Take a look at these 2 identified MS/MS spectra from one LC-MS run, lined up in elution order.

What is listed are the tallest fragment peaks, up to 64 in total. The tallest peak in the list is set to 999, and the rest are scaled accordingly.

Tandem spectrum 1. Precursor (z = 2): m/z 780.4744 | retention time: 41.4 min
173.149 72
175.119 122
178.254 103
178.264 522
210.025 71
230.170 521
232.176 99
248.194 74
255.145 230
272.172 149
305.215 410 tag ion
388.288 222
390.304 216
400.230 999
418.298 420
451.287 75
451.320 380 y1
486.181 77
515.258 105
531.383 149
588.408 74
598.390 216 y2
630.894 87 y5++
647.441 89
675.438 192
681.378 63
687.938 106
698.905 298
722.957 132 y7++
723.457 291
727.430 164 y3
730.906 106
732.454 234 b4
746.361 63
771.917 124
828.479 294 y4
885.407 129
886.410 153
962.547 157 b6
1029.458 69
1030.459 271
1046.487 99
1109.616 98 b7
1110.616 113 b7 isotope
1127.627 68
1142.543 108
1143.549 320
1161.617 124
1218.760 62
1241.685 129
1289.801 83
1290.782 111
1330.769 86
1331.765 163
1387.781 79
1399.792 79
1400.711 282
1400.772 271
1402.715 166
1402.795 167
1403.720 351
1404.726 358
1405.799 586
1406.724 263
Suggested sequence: DALK(+304.21)TEFK(+304.21) (confidence 85%)

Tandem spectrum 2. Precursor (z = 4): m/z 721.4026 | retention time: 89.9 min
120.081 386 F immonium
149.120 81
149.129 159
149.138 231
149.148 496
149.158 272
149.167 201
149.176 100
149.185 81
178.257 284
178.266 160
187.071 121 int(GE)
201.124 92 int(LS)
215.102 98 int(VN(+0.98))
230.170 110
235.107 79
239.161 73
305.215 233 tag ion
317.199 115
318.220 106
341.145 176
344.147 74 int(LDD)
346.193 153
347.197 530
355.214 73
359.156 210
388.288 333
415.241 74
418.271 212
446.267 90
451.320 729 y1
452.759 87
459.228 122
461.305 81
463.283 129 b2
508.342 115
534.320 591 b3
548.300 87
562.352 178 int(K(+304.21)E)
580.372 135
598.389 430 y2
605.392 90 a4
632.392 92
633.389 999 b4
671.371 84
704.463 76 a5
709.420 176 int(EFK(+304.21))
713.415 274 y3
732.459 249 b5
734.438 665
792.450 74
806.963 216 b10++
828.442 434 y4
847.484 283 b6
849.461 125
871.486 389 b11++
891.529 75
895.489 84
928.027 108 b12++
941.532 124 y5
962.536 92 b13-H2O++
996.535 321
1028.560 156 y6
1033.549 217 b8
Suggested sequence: (+304.21)-GTAVVN(+0.98)GEFK(+304.21)ELSLDDFK(+304.21) (confidence 99%)

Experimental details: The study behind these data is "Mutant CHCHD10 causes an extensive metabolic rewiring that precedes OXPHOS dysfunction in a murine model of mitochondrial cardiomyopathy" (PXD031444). The sample under study is from Mus musculus. The study asks how mutant CHCHD10 drives metabolic rewiring and the mitochondrial integrated stress response in the heart before bioenergetic failure. Heart tissue from CHCHD10 knock-in mutant mice and wild-type controls was profiled by proteomics. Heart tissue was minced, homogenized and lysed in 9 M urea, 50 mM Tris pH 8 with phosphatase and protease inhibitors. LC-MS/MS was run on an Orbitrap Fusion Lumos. Sample conditions: material: heart. Digestion was done with trypsin. Setup: Orbitrap Fusion Lumos, HCD.